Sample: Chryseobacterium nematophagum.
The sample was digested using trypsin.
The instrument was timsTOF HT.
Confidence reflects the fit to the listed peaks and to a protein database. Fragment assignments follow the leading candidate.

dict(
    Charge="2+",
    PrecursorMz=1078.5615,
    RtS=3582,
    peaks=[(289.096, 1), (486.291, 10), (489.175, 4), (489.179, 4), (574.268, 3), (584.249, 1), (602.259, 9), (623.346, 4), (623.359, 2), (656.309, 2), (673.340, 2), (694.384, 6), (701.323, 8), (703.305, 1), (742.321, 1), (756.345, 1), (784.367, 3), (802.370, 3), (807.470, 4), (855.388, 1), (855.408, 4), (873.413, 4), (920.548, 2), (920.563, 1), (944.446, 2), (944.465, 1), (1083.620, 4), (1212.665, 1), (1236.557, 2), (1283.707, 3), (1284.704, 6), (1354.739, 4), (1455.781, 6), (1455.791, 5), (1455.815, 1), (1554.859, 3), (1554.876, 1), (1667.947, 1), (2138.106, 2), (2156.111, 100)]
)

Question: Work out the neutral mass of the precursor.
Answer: The value is 2155.108 Da, the product of (m/z − 1.00728) and 2.

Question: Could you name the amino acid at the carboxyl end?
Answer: Lysine, written K.

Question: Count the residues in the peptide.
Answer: 20 amino acid residues.

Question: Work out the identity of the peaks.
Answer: 486.29 [y4], 623.35 [y5 +H], 694.38 [y6 +A], 807.47 [y7 +I], 920.56 [y8 +L], 1083.62 [y9 +Y], 1212.67 [y10 +E], 1283.71 [y11 +A], 1354.74 [y12 +A], 1455.78 [y13 +T], 1554.86 [y14 +V], 1667.95 [y15 +I], 289.10 [b3 +AGC[Carbamidomethyl]], 489.18 [b5 +AE], 602.26 [b6 +I], 701.32 [b7 +V], 802.37 [b8 +T], 873.41 [b9 +A], 944.45 [b10 +A], 1236.56 [b12 +EY], 584.25 [b6-H2O], 784.37 [b8-H2O], 855.41 [b9-H2O], 574.27 [a6], 2156.11 [precursor]

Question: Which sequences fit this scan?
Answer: AGC[Carbamidomethyl]AEIVTAAEYLIAHPEIK
Match probability: 0.99

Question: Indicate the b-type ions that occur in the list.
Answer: b3, b5, b6, b7, b8, b9, b10 and b12.

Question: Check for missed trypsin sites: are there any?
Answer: No site was missed.